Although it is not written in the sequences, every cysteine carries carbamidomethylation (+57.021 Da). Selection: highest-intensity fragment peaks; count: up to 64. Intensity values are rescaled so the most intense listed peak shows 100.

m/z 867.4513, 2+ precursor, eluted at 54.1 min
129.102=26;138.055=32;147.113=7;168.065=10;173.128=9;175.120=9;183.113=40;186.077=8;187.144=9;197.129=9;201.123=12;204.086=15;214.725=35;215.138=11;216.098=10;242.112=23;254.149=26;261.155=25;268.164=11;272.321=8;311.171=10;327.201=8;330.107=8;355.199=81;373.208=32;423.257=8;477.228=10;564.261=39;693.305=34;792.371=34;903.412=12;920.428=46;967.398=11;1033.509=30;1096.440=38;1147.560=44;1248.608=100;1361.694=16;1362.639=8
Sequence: LSATITNIQVESSENK
P(correct): 0.99
Calculated mass: 1732.8843 Da | Precursor mass error: +2.2 ppm | Explained intensity: 73% | Cleavages seen: 12 of 15 | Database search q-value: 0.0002 | Species: Dreissena polymorpha | Residues the ladder does not order: L1-S2, A3-T4, S13-E14
Peak assignments: y1-H2O (129.10); y1 (147.11); a2 (173.13); b2-H2O (183.11); internal-TI-CO (187.14); internal-TI-H2O (197.13); b2 (201.12); internal-TI (215.14); internal-TN (216.10); b3-H2O (254.15); y2 (261.16); b4-H2O (355.20); b4 (373.21); y4 (477.23); y5 (564.26); y6 (693.31); y7 (792.37); y8-NH3 (903.41); y8 (920.43); y9 (1033.51); y10 (1147.56); y11 (1248.61); y12 (1361.69)

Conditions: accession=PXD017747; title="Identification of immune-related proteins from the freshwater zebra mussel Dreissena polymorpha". Taxon: Dreissena polymorpha. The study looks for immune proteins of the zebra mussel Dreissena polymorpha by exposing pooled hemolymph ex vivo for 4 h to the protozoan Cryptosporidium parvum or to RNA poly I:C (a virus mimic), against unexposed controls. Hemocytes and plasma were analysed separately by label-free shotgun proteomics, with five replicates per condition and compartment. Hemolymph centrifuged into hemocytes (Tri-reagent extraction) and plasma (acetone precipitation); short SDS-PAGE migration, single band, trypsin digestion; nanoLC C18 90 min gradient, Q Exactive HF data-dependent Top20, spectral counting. Cleavage enzyme: trypsin. Which instrument? Q Exactive HF.